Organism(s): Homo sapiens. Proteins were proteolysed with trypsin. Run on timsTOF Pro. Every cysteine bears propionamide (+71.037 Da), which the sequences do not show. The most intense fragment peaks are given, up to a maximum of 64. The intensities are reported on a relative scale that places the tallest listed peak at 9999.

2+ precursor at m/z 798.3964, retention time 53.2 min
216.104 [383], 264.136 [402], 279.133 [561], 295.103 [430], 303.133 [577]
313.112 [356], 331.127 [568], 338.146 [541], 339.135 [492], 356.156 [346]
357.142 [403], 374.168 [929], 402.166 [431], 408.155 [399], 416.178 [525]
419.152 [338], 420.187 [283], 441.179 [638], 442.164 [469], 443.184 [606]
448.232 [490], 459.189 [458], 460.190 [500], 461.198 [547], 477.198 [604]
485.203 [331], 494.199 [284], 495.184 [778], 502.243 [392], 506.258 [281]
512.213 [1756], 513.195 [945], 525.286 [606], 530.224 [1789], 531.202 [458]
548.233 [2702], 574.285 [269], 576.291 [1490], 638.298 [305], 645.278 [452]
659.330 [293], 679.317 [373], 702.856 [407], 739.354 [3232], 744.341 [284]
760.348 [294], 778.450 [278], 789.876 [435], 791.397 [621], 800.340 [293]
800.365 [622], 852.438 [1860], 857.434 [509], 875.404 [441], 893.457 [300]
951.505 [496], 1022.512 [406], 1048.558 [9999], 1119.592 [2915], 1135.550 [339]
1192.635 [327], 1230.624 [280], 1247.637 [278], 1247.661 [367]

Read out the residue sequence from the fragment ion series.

The precursor ion at m/z 798.3964 carries charge 2+, so its neutral mass is 1594.778 Da.

y series (read from the C-terminus; start 19.018, water plus a proton):
y(n) 448.232: +429.214 = an open gap
y(n) 576.291: +128.059 = Q
y(n) 739.354: +163.063 = Y
y(n) 852.438: +113.084 = L/I
y(n) 951.505: +99.067 = V
y(n) 1048.558: +97.053 = P
y(n) 1119.592: +71.034 = A
y(n) 1247.661: +128.069 = Q
Beyond the last y ion, up to the whole peptide (MH+): 348.12 = an open gap

Start at 1.007 (a proton) and follow the b series from the N-terminus:
b(n) 477.198: +476.191 = an open gap
b(n) 548.233: +71.035 = A
b(n) 645.278: +97.045 = P
b(n) 857.434: +212.156 = a gap that fits L/I + V (order open)

Reading, N- to C-terminus: <gap 348.12>QAPVLYQ<gap 429.214> (unresolved stretches are given as masses). Each L may be isoleucine.

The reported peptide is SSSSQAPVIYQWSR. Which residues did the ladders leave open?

SSSS weighs 348.128, for the gap of 348.12.
WSR weighs 429.212, for the gap of 429.214.
Peptide mass: 1594.774 Da (calculated).

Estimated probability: 99%
Peak assignments:
303.133  int(SSQ)
331.127  b4-H2O
374.168  int(SSQA)
448.232  y3
459.189  b5-H2O
477.198  b5
530.224  b6-H2O
531.202  b6-NH3
548.233  b6
576.291  y4
645.278  b7
659.330  y11-NH3(2+)
702.856  y12-NH3(2+)
739.354  y5
789.876  parent-NH3(2+)
852.438  y6
857.434  b9
951.505  y7
1048.558  y8
1119.592  y9
1230.624  y10-NH3
1247.661  y10